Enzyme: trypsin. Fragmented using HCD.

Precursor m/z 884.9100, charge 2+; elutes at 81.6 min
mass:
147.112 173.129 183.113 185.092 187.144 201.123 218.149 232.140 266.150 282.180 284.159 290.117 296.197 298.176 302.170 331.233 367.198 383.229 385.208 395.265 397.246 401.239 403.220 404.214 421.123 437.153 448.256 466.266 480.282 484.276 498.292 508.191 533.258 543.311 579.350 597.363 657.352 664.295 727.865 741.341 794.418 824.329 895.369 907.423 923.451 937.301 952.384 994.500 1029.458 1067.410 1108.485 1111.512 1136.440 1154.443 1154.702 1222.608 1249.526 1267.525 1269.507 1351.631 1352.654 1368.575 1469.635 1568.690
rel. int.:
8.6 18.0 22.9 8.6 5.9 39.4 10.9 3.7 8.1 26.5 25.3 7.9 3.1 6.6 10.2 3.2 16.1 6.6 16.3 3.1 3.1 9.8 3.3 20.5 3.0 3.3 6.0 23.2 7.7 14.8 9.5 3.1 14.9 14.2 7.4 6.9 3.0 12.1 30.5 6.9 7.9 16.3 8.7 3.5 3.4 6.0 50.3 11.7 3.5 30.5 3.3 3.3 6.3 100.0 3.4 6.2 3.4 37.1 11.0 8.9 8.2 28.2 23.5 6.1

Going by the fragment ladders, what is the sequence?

The precursor's neutral mass is 1767.805 Da, given m/z 884.9100 and charge 2+.

Reading the y ions from the C-terminus, with water plus a proton (19.018) as the start:
y1 147.112: +128.094 = K
y2 218.149: +71.037 = A
y ion 404.214: +186.065 = a mass that would fit W, or A + D, or E + G
y ion 533.258: +129.044 = E
y ion 664.295: +131.037 = M
y ion 824.329: +160.034 = C(+57.02)
y ion 895.369: +71.040 = A
y ion 952.384: +57.015 = G
y ion 1067.410: +115.026 = D
y ion 1154.443: +87.033 = S
y ion 1267.525: +113.082 = L/I
y ion 1368.575: +101.050 = T
y ion 1469.635: +101.060 = T
y ion 1568.690: +99.055 = V
From the last y ion to the intact peptide (MH+): 200.12 = a mass that would fit L/I + S, or T + V

Starting from a proton (1.007), the b series reads from the N-terminus:
b2 201.123: +200.116 = a mass that would fit L/I + S, or T + V
b4 401.239: +200.116 = a mass that would fit L/I + S, or T + V

These singly charged ions give only part of the sequence: <200.116>VTTLSDGAC[Carbamidomethyl]ME<186.065>AK. L = Leu or Ile.

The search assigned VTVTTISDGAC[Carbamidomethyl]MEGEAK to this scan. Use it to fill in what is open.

200.116: VT, 200.116 by calculation
186.065: GE, 186.064 by calculation
Total: 1767.802 Da calculated, 1767.805 Da from the precursor.

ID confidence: 99%
Labelled peaks: 147.112 y1 | 173.129 a2 | 183.113 b2-H2O | 201.123 b2 | 218.149 y2 | 282.180 b3-H2O | 284.159 TVT-H2O internal | 302.170 TVT internal | 383.229 b4-H2O | 401.239 b4 | 403.220 TVTT internal | 404.214 y4 | 421.123 C[Carbamidomethyl]ME internal | 484.276 b5-H2O | 533.258 y5 | 597.363 b6-H2O | 664.295 y6 | 824.329 y7 | 895.369 y8 | 952.384 y9 | 1067.410 y10 | 1136.440 y11-H2O | 1154.443 y11 | 1249.526 y12-H2O | 1267.525 y12 | 1368.575 y13 | 1469.635 y14 | 1568.690 y15